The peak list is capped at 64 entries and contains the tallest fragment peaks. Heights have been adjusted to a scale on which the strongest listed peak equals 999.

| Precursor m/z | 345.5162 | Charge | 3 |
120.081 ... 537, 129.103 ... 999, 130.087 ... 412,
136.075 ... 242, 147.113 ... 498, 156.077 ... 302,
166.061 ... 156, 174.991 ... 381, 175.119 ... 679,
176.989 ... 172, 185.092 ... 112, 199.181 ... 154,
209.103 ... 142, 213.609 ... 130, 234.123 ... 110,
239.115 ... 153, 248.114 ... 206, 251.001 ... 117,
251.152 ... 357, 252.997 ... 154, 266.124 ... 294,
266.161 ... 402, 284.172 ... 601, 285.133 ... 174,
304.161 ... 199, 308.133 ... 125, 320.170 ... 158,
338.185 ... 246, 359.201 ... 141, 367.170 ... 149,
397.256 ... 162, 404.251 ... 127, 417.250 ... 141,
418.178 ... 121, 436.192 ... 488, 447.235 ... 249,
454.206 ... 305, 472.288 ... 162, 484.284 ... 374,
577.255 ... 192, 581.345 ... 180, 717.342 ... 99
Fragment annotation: 147.113 is y1 | 284.172 is y2 | 397.256 is y3 | 484.284 is y4 | 581.345 is y5 | 266.124 is b3 | 367.170 is b4 | 454.206 is b5 | 129.103 is y1-H2O | 130.087 is y1-NH3 | 266.161 is y2-H2O | 248.114 is b3-H2O | 436.192 is b5-H2O | 320.170 is int. SLH-H2O | 338.185 is int. SLH
First choice: GAHTSPSLHK (prob. 0.99)
Modifications: none
Calculated monoisotopic mass: 1033.5305 Da
Mass error: -3.6 ppm
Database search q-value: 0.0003
Species: Rattus norvegicus
Observed mass: 1033.527 Da
Residues the ladder does not order: G1-H3

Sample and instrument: Species: Rattus norvegicus. Conditions of this sample: material: neonatal cardiomyocyte and sympathetic neuron co-culture cells; treatment: co-culture with sympathetic stellate neurons. Digested with trypsin. The experiment used Q Exactive as its mass spectrometer.